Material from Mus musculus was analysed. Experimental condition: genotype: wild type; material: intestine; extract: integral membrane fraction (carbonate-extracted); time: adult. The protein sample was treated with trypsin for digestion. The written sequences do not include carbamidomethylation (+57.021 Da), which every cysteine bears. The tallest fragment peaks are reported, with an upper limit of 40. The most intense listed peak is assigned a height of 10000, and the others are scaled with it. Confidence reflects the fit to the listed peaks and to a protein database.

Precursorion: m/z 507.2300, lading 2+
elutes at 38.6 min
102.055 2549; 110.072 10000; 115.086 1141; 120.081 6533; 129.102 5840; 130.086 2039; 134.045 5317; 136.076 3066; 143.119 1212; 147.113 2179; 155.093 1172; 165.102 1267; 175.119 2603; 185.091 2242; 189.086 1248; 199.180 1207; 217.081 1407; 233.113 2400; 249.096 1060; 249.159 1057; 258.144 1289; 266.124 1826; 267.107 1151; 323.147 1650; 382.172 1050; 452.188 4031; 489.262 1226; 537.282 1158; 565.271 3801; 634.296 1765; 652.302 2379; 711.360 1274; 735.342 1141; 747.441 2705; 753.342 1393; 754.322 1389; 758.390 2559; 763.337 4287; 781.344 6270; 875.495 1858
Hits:
  GQHELSEVD	99%
Modified residues: none
Elemental formula: C41H64N12O18
Monoisotopic mass: 1012.4462 Da
Error: -0.7 ppm
Explained intensity: 52%
Backbone bonds with an ion: 6 of 8
Measured neutral mass: 1012.445 Da
Termini: one end was not made by the enzyme
Assignments: 110.072 [immonium H], 781.344 [b7], 134.045 [y1], 763.337 [b7-H2O], 452.188 [b4], 565.271 [b5], 102.055 [immonium E], 233.113 [y2], 652.302 [b6], 266.124 [int QH], 634.296 [b6-H2O], 323.147 [b3], 217.081 [int SE], 189.086 [int SE-CO], 267.107 [int HE], 249.096 [int HE-H2O], 382.172 [b7-H2O^2]